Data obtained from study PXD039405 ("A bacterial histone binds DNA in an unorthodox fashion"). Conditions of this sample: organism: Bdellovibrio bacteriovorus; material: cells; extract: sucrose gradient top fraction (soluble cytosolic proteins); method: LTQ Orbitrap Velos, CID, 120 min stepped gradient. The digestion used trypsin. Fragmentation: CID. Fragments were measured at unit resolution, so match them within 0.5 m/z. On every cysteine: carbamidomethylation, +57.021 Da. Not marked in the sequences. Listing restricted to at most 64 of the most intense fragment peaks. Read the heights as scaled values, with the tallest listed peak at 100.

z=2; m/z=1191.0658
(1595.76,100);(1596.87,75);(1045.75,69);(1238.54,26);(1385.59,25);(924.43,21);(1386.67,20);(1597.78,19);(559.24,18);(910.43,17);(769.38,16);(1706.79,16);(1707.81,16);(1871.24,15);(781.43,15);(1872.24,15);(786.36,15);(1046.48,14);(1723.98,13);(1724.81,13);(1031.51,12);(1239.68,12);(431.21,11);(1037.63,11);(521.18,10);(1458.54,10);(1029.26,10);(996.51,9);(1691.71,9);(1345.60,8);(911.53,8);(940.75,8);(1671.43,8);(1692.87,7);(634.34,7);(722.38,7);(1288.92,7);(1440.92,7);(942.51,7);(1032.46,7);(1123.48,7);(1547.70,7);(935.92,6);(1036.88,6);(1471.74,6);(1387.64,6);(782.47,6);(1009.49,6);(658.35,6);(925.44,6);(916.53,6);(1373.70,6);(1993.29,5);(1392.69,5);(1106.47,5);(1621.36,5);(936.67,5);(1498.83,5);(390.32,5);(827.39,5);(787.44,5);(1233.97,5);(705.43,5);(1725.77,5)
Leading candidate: LNPWM[+15.9949]QPIFDNVEFLMGADK - 99%
Modified residues: oxidation on M5; Formula: C109H161N25O31S2; Monoisotopic mass: 2380.1232 Da; Precursor error: -2.6 ppm; Share of listed intensity explained: 57%; Cleavages seen: 14 of 19; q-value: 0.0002; Order taken from the database: L1-P3, G17-K20
Annotation: 390.32: y4, 521.18: y5, 634.34: y6, 658.35: b5, 769.38: b6-17, 781.43: y7, 782.47: y7 M+1, 786.36: b6, 787.44: b6 M+1, 910.43: y8, 911.53: y8 M+1, 935.92: y16(2+), 996.51: b8, 1009.49: y9, 1029.26: y17(2+), 1106.47: y10-17, 1123.48: y10, 1238.54: y11, 1239.68: y11 M+1, 1385.59: y12, 1386.67: y12 M+1, 1471.74: b12, 1498.83: y13, 1595.76: y14, 1596.87: y14 M+1, 1706.79: y15-17, 1707.81: y15-17 M+1, 1723.98: y15, 1724.81: y15 M+1